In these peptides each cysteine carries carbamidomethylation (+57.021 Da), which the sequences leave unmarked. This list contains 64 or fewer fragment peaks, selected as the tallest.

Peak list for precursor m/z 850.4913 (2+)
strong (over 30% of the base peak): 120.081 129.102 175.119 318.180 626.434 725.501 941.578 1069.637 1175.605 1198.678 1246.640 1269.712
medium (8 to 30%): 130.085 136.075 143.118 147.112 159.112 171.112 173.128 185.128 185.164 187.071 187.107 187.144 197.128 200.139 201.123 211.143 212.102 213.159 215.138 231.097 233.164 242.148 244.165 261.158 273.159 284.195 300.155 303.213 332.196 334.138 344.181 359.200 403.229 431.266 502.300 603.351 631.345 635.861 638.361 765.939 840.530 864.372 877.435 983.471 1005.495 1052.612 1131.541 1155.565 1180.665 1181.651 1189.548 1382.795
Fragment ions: 175.119: y(1) +R, 303.213: y(2) +K, 626.434: y(5) +PIL, 725.501: y(6) +V, 840.530: y(7) +D, 941.578: y(8) +T, 1069.637: y(9) +Q, 1198.678: y(10) +E, 1269.712: y(11) +A, 1382.795: y(12) +L, 171.112: b(2) +AV, 318.180: b(3) +F, 431.266: b(4) +L, 502.300: b(5) +A, 631.345: b(6) +E, 1052.612: y(9)-NH3, 1180.665: y(10)-H2O, 1181.651: y(10)-NH3, 143.118: a(2), 603.351: a(6), 185.128: internal LA, 197.128: internal VP, 211.143: internal PI, 233.164: internal FL-CO, 261.158: internal FL, 332.196: internal FLA, 120.081: Imm-F
Peptide call: AVFLAEQTDVPILKR [99%]
Modifications: none | Error: +0.7 ppm | Intensity explained: 62% | Bond coverage: 11 of 14 | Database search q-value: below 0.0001 | Source protein: Sodium/potassium-transporting ATPase subunit alpha-1b isoform X1 (atp1a1b, A0AC58GEZ4) | Position in protein: 432-446 | Measured neutral mass: 1698.968 Da

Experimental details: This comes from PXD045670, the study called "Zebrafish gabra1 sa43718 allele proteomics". Origin (species): Danio rerio. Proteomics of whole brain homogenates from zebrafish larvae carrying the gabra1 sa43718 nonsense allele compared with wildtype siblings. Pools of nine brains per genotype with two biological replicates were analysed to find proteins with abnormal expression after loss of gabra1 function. TCA precipitation, PreOmics iST tryptic digestion, C18 nanoLC (180 min gradient), Q Exactive Plus DDA top10 positive mode, label-free spectral counts. Recorded for this sample: material: whole brain homogenate. Enzyme used for proteolysis: trypsin.